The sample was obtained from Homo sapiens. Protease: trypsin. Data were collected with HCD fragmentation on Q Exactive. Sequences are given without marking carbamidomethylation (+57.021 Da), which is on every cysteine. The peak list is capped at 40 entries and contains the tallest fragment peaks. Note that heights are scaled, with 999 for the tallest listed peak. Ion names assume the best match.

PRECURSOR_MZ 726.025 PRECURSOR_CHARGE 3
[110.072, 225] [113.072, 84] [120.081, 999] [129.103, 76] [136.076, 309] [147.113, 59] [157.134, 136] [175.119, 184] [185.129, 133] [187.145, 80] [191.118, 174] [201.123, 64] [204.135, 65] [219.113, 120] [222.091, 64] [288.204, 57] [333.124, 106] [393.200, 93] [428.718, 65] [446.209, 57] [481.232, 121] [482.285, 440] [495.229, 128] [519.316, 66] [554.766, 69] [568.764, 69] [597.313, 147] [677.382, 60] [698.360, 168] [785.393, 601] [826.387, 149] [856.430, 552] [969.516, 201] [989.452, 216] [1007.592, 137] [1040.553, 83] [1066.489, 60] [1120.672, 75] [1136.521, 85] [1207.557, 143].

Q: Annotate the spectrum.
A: 175.12 y1 +R; 288.20 y2 +L; 482.29 y4 +GH; 597.31 y5 +D; 698.36 y6 +T; 785.39 y7 +S; 393.20 y7²⁺; 856.43 y8 +A; 428.72 y8²⁺; 969.52 y9 +L; 1040.55 y10 +A; 219.11 b2 +AF; 826.39 b8; 989.45 b9 +Y; 495.23 b9²⁺; 1136.52 b10 +F; 568.76 b10²⁺; 1207.56 b11 +A; 191.12 a2; 157.13 int(AL-CO); 185.13 int(AL); 110.07 imm H; 120.08 imm F; 136.08 imm Y

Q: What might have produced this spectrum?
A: AFSPHSQAYFALASTDGHLR, probability 0.99